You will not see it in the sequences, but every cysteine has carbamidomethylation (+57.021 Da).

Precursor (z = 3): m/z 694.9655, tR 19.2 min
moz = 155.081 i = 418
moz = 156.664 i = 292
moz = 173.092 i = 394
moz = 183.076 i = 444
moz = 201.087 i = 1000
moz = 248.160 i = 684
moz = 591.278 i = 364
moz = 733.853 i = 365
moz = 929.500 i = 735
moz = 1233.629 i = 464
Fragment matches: 173.092 a2 | 183.076 b2-H2O | 201.087 b2 | 248.160 y2 | 591.278 y5 | 929.500 y8
Putative peptide: EAAEGCSTGMCPLKNNDTK (60%)

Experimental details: Digestion of the proteins employed trypsin. Spectra were acquired by HCD fragmentation.